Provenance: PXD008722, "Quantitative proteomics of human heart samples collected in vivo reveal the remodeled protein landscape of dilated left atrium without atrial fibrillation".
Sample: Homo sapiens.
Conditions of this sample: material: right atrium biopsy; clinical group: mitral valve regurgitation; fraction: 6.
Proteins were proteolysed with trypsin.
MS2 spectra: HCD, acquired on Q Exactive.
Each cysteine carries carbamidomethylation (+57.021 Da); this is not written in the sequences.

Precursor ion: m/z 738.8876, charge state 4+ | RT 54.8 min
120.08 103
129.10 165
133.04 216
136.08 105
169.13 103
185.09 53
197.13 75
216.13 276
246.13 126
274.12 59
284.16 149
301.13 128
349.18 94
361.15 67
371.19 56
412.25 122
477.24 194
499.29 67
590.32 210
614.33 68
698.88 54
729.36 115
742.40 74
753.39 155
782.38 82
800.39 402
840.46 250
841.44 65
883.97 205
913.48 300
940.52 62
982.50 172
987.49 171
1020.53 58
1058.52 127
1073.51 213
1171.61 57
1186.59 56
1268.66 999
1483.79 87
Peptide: YHSLLDALCISPVSKPLAFSYLQSSR (0.99)
Modified residues: only the fixed ones; Chemical formula: C134H210N34O39S; Precursor mass error: -0.1 ppm; Backbone bonds with an ion: 18 of 25; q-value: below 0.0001; Protein: Isoform 6 of PDZ and LIM domain protein 5 (PDLIM5, Q96HC4-6); Protein's organism: Homo sapiens; Precursor neutral mass: 2951.521 Da; Order taken from the database: Y1-H2, S3-L5, P12-V13, F19-S20, S24-R26
Interpreted peaks: 120.08 = Imm-F; 133.04 = Imm-C(cam); 136.08 = Imm-Y; 169.13 = PV-CO internal; 185.09 = SP internal; 197.13 = PV internal; 216.13 = SK internal; 246.13 = LC-CO internal; 274.12 = LC internal; 284.16 = SPV internal; 301.13 = b2; 349.18 = y3; 361.15 = CIS internal; 371.19 = SPVS internal; 412.25 = PVSK internal; 477.24 = y4; 590.32 = y5; 614.33 = b5; 698.88 = y12^2+; 729.36 = b6; 742.40 = y13^2+; 753.39 = y6; 782.38 = b7-H2O; 800.39 = b7; 840.46 = y15^2+; 883.97 = y16^2+; 913.48 = b8; 940.52 = y17^2+; 987.49 = y8; 1020.53 = y18^2+; 1058.52 = y9; 1073.51 = b9; 1171.61 = y10; 1186.59 = b10; 1268.66 = y11; 1483.79 = y13